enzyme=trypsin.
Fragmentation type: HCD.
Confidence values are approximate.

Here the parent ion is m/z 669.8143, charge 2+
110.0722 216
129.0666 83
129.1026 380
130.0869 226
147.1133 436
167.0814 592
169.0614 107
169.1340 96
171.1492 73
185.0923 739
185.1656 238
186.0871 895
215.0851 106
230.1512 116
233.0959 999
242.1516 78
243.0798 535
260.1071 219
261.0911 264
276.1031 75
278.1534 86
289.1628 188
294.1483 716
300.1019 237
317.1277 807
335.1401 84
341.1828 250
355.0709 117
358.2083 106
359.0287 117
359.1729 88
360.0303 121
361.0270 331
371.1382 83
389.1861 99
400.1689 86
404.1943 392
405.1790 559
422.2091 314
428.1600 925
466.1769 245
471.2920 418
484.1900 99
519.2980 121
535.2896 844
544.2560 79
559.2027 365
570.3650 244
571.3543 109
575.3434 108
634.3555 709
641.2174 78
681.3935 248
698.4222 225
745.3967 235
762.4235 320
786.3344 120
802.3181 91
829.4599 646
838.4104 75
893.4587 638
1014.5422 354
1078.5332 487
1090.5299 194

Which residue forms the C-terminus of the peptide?
K = lysine.

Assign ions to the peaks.
| m/z | ion |
|---|---|
| 147.1133 | y1 +K |
| 294.1483 | y2 +M(+15.99) |
| 422.2091 | y3 +Q |
| 535.2896 | y4 +L |
| 634.3555 | y5 +V |
| 762.4235 | y6 +Q |
| 893.4587 | y7 +M |
| 1078.5332 | y9 +GQ |
| 261.0911 | b2 +EM |
| 129.1026 | y1-H2O |
| 130.0869 | y1-NH3 |
| 230.1512 | y2-CH4SO |
| 358.2083 | y3-CH4SO |
| 404.1943 | y3-H2O |
| 405.1790 | y3-NH3 |
| 471.2920 | y4-CH4SO |
| 570.3650 | y5-CH4SO |
| 698.4222 | y6-CH4SO |
| 745.3967 | y6-NH3 |
| 829.4599 | y7-CH4SO |
| 1014.5422 | y9-CH4SO |
| 243.0798 | b2-H2O |
| 300.1019 | b3-H2O |
| 428.1600 | b4-H2O |
| 559.2027 | b5-H2O |
| 786.3344 | b7-H2O |
| 233.0959 | a2 |
| 186.0871 | internal GQ |
| 242.1516 | internal LQ |
| 260.1071 | internal QM |
| 276.1031 | internal QM(+15.99) |
| 317.1277 | internal MGQ |
| 359.1729 | internal MQV |
| 389.1861 | internal LQM(+15.99) |

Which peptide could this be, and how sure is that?
EMGQMQVLQM(+15.99)K
P(correct): 99%

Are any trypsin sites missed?
There are none.

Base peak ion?
You are looking at a2 at m/z 233.0959, which corresponds to the first 2 residues (EM), charge 1+, minus CO.

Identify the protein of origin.
DNA repair protein RAD50 (RAD50, Q92878), residues 1044 to 1054.